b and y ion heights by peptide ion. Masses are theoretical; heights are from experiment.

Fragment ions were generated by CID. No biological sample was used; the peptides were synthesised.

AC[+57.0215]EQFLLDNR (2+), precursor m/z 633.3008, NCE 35
BEGIN PEAKS
232.0750=200 (b2)
289.1619=629 (y2)
315.6821=30 (y5²⁺)
361.1176=170 (b3)
389.2163=10 (y6²⁺)
404.1888=949 (y3)
453.2456=20 (y7²⁺)
489.1762=220 (b4)
517.2729=999 (y4)
597.7822=110 (y9²⁺)
749.3287=559 (b6)
777.4254=639 (y6)
862.4128=729 (b7)
905.4839=390 (y7)
977.4397=250 (b8)
1034.5265=629 (y8)
1091.4827=60 (b9)
END PEAKS

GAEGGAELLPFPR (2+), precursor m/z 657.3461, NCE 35
BEGIN PEAKS
258.1085=10 (b3)
272.1717=80 (y2)
372.1514=10 (b5)
419.2401=40 (y3)
443.1885=50 (b6)
516.2929=999 (y4)
528.7955=20 (y10²⁺)
572.2311=110 (b7)
593.3168=80 (y11²⁺)
628.8353=30 (y12²⁺)
629.3770=460 (y5)
685.3151=210 (b8)
742.4610=230 (y6)
798.3992=719 (b9)
871.5036=160 (y7)
895.4520=30 (b10)
942.5407=50 (y8)
999.5622=40 (y9)
1042.5204=100 (b11)
1056.5836=70 (y10)
1139.5731=20 (b12)
1185.6262=10 (y11)
END PEAKS

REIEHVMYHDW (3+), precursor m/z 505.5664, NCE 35
BEGIN PEAKS
205.0972=155 (y1)
229.0951=28 (y3²⁺)
286.1510=28 (b2)
310.6268=28 (y4²⁺)
320.1241=169 (y2)
333.1719=647 (b5²⁺)
376.1471=14 (y5²⁺)
382.7061=239 (b6²⁺)
399.2350=183 (b3)
425.6812=56 (y6²⁺)
448.2263=141 (b7²⁺)
457.1830=113 (y3)
494.2107=197 (y7²⁺)
528.2776=267 (b4)
529.7581=98 (b8²⁺)
598.2875=211 (b9²⁺)
615.2740=28 (y9²⁺)
620.2463=113 (y4)
655.8010=464 (b10²⁺)
665.3365=999 (b5)
679.7953=28 (y10²⁺)
751.2868=310 (y5)
764.4050=42 (b6)
850.3552=141 (y6)
895.4454=56 (b7)
1058.5088=84 (b8)
END PEAKS

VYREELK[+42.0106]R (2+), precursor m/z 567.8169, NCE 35
BEGIN PEAKS
175.1190=260 (y1)
263.1390=110 (b2)
339.1663=10 (b5²⁺)
345.2245=150 (y2)
358.7005=40 (y5²⁺)
395.7083=40 (b6²⁺)
419.2401=280 (b3)
436.7511=270 (y6²⁺)
458.3085=819 (y3)
480.7611=90 (b7²⁺)
518.2827=519 (y7²⁺)
548.2827=240 (b4)
587.3511=400 (y4)
677.3253=839 (b5)
716.3937=899 (y5)
790.4094=500 (b6)
872.4948=20 (y6)
960.5149=999 (b7)
END PEAKS

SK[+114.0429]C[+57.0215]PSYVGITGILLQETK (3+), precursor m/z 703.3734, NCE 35
BEGIN PEAKS
245.6076=20 (b3²⁺)
248.1605=70 (y2)
253.1345=10 (y4²⁺)
294.1339=20 (b4²⁺)
330.1772=120 (b2)
377.2031=210 (y3)
419.1816=30 (b6²⁺)
422.7606=30 (y7²⁺)
451.2713=20 (y8²⁺)
468.7158=90 (b7²⁺)
490.2079=160 (b3)
497.2266=50 (b8²⁺)
501.7951=150 (y9²⁺)
505.2617=659 (y4)
553.7686=260 (b9²⁺)
558.3372=70 (y10²⁺)
586.8479=70 (y11²⁺)
587.2606=60 (b4)
604.2924=639 (b10²⁺)
618.3457=999 (y5)
632.8032=240 (b11²⁺)
636.3821=90 (y12²⁺)
674.2927=140 (b5)
689.3452=310 (b12²⁺)
717.9138=70 (y13²⁺)
731.4298=519 (y6)
745.8872=460 (b13²⁺)
761.4298=80 (y14²⁺)
802.4293=320 (b14²⁺)
809.9562=110 (y15²⁺)
837.3560=130 (b6)
844.5139=250 (y7)
866.4586=380 (b15²⁺)
889.9715=90 (y16²⁺)
901.5353=599 (y8)
930.9799=200 (b16²⁺)
936.4244=160 (b7)
981.5037=290 (b17²⁺)
993.4459=100 (b8)
1002.5830=290 (y9)
1106.5299=110 (b9)
1115.6670=30 (y10)
1172.6885=40 (y11)
1207.5776=20 (b10)
1264.5990=10 (b11)
END PEAKS

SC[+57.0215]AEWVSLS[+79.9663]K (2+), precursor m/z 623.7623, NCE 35
BEGIN PEAKS
248.0699=340 (b2)
314.1112=120 (y2)
319.1071=230 (b3)
400.1911=30 (y6²⁺)
427.1952=60 (y3)
448.1497=350 (b4)
464.7124=80 (y7²⁺)
500.2310=70 (y8²⁺)
514.2272=999 (y4)
580.2463=290 (y9²⁺)
613.2957=480 (y5)
634.2290=150 (b5)
733.2974=629 (b6)
799.3750=649 (y6)
820.3294=50 (b7)
928.4176=290 (y7)
933.4135=80 (b8)
999.4547=769 (y8)
1100.4119=80 (b9)
END PEAKS

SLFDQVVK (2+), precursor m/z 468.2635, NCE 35
BEGIN PEAKS
147.1128=30 (y1)
201.1234=270 (b2)
246.1812=20 (y2)
348.1918=40 (b3)
368.2054=70 (y6²⁺)
424.7475=20 (y7²⁺)
588.3351=120 (y5)
690.3457=20 (b6)
735.4036=999 (y6)
789.4141=80 (b7)
END PEAKS

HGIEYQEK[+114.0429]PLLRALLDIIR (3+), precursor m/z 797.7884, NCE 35
BEGIN PEAKS
300.6425=10 (b5²⁺)
308.1717=70 (b3)
371.7447=10 (y6²⁺)
401.2871=410 (y3)
407.2633=10 (y7²⁺)
437.2143=90 (b4)
485.3138=40 (y8²⁺)
516.3140=20 (y4)
541.8558=30 (y9²⁺)
550.2620=10 (b8²⁺)
598.3979=20 (y10²⁺)
600.2776=70 (b5)
629.3981=30 (y5)
646.9243=170 (y11²⁺)
655.3304=30 (b10²⁺)
711.8724=180 (b11²⁺)
728.3362=80 (b6)
742.4822=40 (y6)
767.9932=310 (y12²⁺)
789.9230=30 (b12²⁺)
813.5193=60 (y7)
825.4415=20 (b13²⁺)
832.5145=160 (y13²⁺)
857.3788=140 (b7)
881.9836=40 (b14²⁺)
896.5438=140 (y14²⁺)
938.5256=40 (b15²⁺)
969.6204=60 (y8)
978.0754=649 (y15²⁺)
996.0391=509 (b16²⁺)
1042.5968=999 (y16²⁺)
1052.5811=50 (b17²⁺)
1099.5167=839 (b8)
1109.1232=90 (b18²⁺)
1127.6495=989 (y18²⁺)
1309.6536=20 (b10)
END PEAKS

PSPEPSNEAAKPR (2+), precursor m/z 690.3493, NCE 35
BEGIN PEAKS
272.1717=30 (y2)
393.2169=20 (y7²⁺)
400.2667=20 (y3)
411.1874=50 (b4)
471.3038=20 (y4)
485.2592=280 (y9²⁺)
542.3409=30 (y5)
549.7805=20 (y10²⁺)
598.3069=999 (y11²⁺)
641.8229=150 (y12²⁺)
671.3835=30 (y6)
785.4265=10 (y7)
872.4584=10 (y8)
969.5112=290 (y9)
980.4319=10 (b10)
1098.5538=20 (y10)
1108.5270=30 (b11)
1195.6066=50 (y11)
END PEAKS

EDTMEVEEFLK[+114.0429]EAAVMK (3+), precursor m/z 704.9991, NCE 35
BEGIN PEAKS
245.0768=20 (b2)
260.1516=20 (y5²⁺)
278.1533=70 (y2)
324.6729=20 (y6²⁺)
346.1245=20 (b3)
377.2217=120 (y3)
445.7419=390 (y7²⁺)
448.2588=170 (y4)
477.1650=20 (b4)
502.2839=180 (y8²⁺)
519.2960=170 (y5)
575.8181=190 (y9²⁺)
606.2076=40 (b5)
640.3394=190 (y10²⁺)
648.3385=350 (y6)
733.3294=30 (b11²⁺)
754.3949=999 (y12²⁺)
797.8507=40 (b12²⁺)
818.9162=909 (y13²⁺)
833.3693=20 (b13²⁺)
834.3186=30 (b7)
868.8878=20 (b14²⁺)
884.4364=230 (y14²⁺)
890.4764=90 (y7)
918.4220=40 (b15²⁺)
934.9603=250 (y15²⁺)
963.3611=30 (b8)
983.9423=30 (b16²⁺)
992.4738=40 (y16²⁺)
1003.5605=30 (y8)
1110.4296=10 (b9)
1150.6289=20 (y9)
1223.5137=20 (b10)
END PEAKS

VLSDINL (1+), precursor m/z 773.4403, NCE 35
BEGIN PEAKS
246.1448=30 (y2)
300.1918=20 (b3)
359.2289=60 (y3)
415.2187=460 (b4)
474.2558=30 (y4)
528.3028=999 (b5)
561.2878=180 (y5)
642.3457=599 (b6)
674.3719=20 (y6)
END PEAKS

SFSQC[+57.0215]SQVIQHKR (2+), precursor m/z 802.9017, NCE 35
BEGIN PEAKS
235.1077=38 (b2)
303.2139=189 (y2)
322.1397=94 (b3)
390.7456=19 (y6²⁺)
440.2728=452 (y3)
450.1983=38 (b4)
454.7749=57 (y7²⁺)
498.2909=19 (y8²⁺)
568.3314=698 (y4)
578.3062=94 (y9²⁺)
610.2290=151 (b5)
642.3355=151 (y10²⁺)
651.7984=75 (b11²⁺)
681.4155=679 (y5)
685.8515=509 (y11²⁺)
697.2610=57 (b6)
715.8459=75 (b12²⁺)
759.3857=622 (y12²⁺)
780.4839=999 (y6)
825.3196=57 (b7)
908.5425=189 (y7)
924.3880=132 (b8)
995.5745=434 (y8)
1037.4720=57 (b9)
1155.6051=226 (y9)
1165.5306=38 (b10)
1283.6637=38 (y10)
1302.5896=57 (b11)
1370.6958=94 (y11)
1430.6846=283 (b12)
END PEAKS

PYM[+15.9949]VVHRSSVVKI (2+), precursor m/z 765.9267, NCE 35
BEGIN PEAKS
260.1969=90 (y2)
261.1234=30 (b2)
359.2653=60 (y3)
408.1588=100 (b3)
458.3337=30 (y4)
493.7475=50 (b8²⁺)
507.2272=120 (b4)
537.2635=40 (b9²⁺)
545.3657=50 (y5)
562.3510=30 (y10²⁺)
586.7977=230 (b10²⁺)
606.2956=120 (b5)
632.3978=80 (y6)
636.3319=619 (b11²⁺)
700.3794=999 (b12²⁺)
717.4003=110 (y12²⁺)
743.3545=90 (b6)
788.4988=120 (y7)
899.4556=80 (b7)
925.5578=230 (y8)
986.4877=20 (b8)
1024.6262=120 (y9)
1073.5197=30 (b9)
1123.6946=60 (y10)
1172.5881=210 (b10)
1270.7300=10 (y11)
1271.6565=280 (b11)
END PEAKS